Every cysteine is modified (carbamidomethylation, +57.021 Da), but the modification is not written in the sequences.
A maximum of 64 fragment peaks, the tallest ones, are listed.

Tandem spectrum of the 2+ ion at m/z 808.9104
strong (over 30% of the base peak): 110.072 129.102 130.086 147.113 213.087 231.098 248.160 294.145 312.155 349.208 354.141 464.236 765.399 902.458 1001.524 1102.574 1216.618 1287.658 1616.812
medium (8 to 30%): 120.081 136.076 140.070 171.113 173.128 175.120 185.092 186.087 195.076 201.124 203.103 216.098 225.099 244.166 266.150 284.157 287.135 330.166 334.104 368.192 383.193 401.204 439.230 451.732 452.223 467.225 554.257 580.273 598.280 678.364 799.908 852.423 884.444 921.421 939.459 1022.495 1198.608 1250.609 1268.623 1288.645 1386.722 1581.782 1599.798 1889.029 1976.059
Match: ETVANTVHSTIDTTK
Confidence: 99%
Elemental formula: C67H113N19O27
Monoisotopic mass: 1615.8053 Da
Mass error: +0.6 ppm
Neutral mass: 1615.806 Da
Order taken from the database: E1-T2, T10-I11
Peaks accounted for:
110.07  imm. H
129.10  y1-H2O
130.09  y1-NH3
147.11  y1
171.11  internal-VA
173.13  internal-TV-CO
186.09  internal-AN
201.12  internal-TV
203.10  a2
213.09  b2-H2O
216.10  internal-NT
225.10  internal-HS
231.10  b2
248.16  y2
287.14  internal-ANT
312.16  b3-H2O
330.17  b3
349.21  y3
383.19  b4-H2O
401.20  b4
439.23  internal-HSTI
451.73  y8^2
452.22  internal-NTVH
464.24  y4
598.28  b6-H2O
678.36  y6
765.40  y7
799.91  prec-H2O^2
852.42  b8
884.44  y8-H2O
902.46  y8
939.46  b9
1001.52  y9
1022.50  b10-H2O
1102.57  y10
1198.61  y11-H2O
1216.62  y11
1250.61  b12-H2O
1268.62  b12
1287.66  y12
1386.72  y13
1616.81  prec

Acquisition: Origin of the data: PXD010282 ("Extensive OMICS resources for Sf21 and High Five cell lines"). The study's record names Spodoptera frugiperda and Trichoplusia ni. Recorded for this sample: strain: Sf21; material: cells; extract: tryptic peptides, high pH reversed-phase prefractionated; method: MaxQuant Andromeda peak list, HCD FTMS. The digesting enzyme was trypsin. Fragment m/z values are singly charged equivalents where a charge could be assigned, and as recorded otherwise.